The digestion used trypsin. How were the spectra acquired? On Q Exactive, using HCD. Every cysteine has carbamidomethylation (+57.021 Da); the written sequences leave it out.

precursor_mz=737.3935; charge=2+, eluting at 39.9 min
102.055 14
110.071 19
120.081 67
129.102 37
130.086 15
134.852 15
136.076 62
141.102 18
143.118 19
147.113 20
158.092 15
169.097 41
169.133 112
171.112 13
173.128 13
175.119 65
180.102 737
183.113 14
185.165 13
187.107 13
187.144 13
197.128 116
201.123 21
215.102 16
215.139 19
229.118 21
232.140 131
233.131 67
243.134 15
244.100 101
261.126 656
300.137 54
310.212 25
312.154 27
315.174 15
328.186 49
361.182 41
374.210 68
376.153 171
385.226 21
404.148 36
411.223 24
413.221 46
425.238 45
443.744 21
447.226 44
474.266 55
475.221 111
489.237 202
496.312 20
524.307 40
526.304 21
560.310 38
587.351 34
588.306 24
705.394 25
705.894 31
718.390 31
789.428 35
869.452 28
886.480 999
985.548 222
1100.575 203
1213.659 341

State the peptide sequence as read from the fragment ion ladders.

The precursor, m/z 737.3935 with charge state 2+, has neutral mass 1472.772 Da.

y ions: C-terminus first, starting mass water plus a proton (19.018):
y1 175.119: +156.101 = R
y2 232.140: +57.021 = G
y3 361.182: +129.042 = E
y4 474.266: +113.084 = L/I
y5 587.351: +113.085 = L/I
y6 718.390: +131.039 = M
y7 789.428: +71.038 = A
y8 886.480: +97.052 = P
y9 985.548: +99.068 = V
y10 1100.575: +115.027 = D
y11 1213.659: +113.084 = L/I
Spacing between the final y ion and MH+: 260.12 = a gap that could be L/I + M(+15.99), or P + Y

Series: b; read from: N-terminus; start: a proton (1.007):
b2 261.126: +260.119 = a gap that could be L/I + M(+15.99), or P + Y
b3 374.210: +113.084 = L/I
b4 489.237: +115.027 = D
b5 588.306: +99.069 = V

These singly charged ions give only part of the sequence: {260.119}LDVPAMLLEGR. L is written for L/I.

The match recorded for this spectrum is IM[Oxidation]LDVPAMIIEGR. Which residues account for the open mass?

260.119 Da is IM[Oxidation], whose residues add up to 260.119.
Its calculated mass is 1472.773 Da, and the precursor gives 1472.772.

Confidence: very high, 99%
Fragment annotation:
102.06: immonium E
141.10: int. PA-CO
158.09: y1-NH3+
169.10: int. PA
175.12: y1+
187.11: int. DV-CO
197.13: b2-CH4SO+
201.12: int. LD-CO
215.10: int. DV
215.14: int. IE-CO
229.12: int. LD
232.14: y2+
233.13: a2+
243.13: int. IE
261.13: b2+
300.14: int. PAM
310.21: b3-CH4SO+
312.15: int. DVP
328.19: int. LDV
361.18: y3+
374.21: b3+
376.15: int. M[Oxidation]LD
413.22: int. PAMI
425.24: b4-CH4SO+
443.74: y8++
474.27: y4+
475.22: int. M[Oxidation]LDV
489.24: b4+
524.31: b5-CH4SO+
526.30: int. PAMII
560.31: a5+
587.35: y5+
588.31: b5+
705.39: p-CH4SO++
705.89: p-CH4SO++ isotope
718.39: y6+
789.43: y7+
869.45: y8-NH3+
886.48: y8+
985.55: y9+
1100.58: y10+
1213.66: y11+